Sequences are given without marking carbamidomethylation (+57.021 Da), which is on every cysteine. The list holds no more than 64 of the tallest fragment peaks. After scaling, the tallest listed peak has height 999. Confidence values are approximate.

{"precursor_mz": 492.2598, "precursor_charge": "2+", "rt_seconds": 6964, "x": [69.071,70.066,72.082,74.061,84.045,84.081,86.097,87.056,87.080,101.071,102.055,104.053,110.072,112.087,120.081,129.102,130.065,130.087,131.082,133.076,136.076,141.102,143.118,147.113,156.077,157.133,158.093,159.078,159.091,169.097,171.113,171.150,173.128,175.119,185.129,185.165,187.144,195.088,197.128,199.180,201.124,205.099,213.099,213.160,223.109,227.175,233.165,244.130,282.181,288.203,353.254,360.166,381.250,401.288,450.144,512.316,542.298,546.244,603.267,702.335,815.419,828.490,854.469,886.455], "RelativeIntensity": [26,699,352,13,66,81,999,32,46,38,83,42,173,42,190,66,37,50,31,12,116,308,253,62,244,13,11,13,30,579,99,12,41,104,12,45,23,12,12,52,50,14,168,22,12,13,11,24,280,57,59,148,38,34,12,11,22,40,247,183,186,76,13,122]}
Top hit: PALVGWFGH (99%)
PTMs: none
Elemental formula: C49H66N12O10
Monoisotopic mass: 982.5025 Da
Error: +2.6 ppm
Intensity explained: 74%
Organism: Homo sapiens
Precursor neutral mass: 982.505 Da
Residues whose order the peaks leave open: none
Peaks accounted for: 70.07 = immonium P, 72.08 = immonium V, 86.10 = immonium L/I, 110.07 = immonium H, 120.08 = immonium F, 141.10 = a2, 156.08 = y1, 157.13 = internal AL-CO, 159.09 = immonium W, 169.10 = b2, 185.13 = internal AL, 185.17 = internal LV-CO, 195.09 = y2-H2O, 213.10 = y2, 213.16 = internal LV, 282.18 = b3, 353.25 = a4, 360.17 = y3, 381.25 = b4, 546.24 = y4, 603.27 = y5, 702.34 = y6, 815.42 = y7, 886.46 = y8

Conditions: Sample from Homo sapiens. Conditions of this sample: material: glioblastoma cell line cells. Fragmentation method: HCD.